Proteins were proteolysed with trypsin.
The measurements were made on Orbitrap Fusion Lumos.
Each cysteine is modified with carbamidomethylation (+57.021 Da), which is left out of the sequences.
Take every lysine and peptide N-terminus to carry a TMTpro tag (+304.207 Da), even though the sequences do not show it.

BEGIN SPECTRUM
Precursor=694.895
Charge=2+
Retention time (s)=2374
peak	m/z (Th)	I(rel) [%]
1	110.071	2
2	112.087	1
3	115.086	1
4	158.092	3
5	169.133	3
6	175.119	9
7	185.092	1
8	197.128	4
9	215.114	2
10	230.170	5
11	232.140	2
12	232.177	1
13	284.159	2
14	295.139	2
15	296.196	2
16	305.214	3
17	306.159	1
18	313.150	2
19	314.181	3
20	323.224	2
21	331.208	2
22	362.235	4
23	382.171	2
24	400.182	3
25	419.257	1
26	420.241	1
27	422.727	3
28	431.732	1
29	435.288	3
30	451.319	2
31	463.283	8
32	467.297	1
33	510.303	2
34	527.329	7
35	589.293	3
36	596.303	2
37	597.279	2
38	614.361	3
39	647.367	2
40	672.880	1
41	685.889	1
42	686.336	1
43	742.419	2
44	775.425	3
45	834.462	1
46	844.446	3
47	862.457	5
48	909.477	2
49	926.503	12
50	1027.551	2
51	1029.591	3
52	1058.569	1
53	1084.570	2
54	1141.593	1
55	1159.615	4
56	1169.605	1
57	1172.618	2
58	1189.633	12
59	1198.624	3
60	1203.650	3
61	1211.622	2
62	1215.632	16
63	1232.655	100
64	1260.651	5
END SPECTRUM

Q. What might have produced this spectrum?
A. GTPSQSPVVGR
How sure: almost certain

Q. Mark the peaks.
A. [(112.09, "R-NH3 immonium"), (158.09, "y1-NH3"), (175.12, "y1"), (215.11, "y2-NH3"), (232.14, "y2"), (284.16, "internal SPV"), (295.14, "internal PSQ-H2O"), (296.20, "internal PVV"), (305.21, "cleaved tag"), (313.15, "internal PSQ"), (314.18, "y3-NH3"), (331.21, "y3"), (362.24, "b1"), (400.18, "internal PSQS"), (435.29, "a2"), (463.28, "b2"), (510.30, "y5-NH3"), (527.33, "y5"), (596.30, "internal PSQSPV"), (614.36, "y6"), (647.37, "b4"), (685.89, "prec-H2O²⁺"), (742.42, "y7"), (775.43, "b5"), (834.46, "a6"), (844.45, "b6-H2O"), (862.46, "b6"), (909.48, "y9-NH3"), (926.50, "y9"), (1027.55, "y10"), (1058.57, "b8")]

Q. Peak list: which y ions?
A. y1, y2, y3, y5, y6, y7, y9 and y10.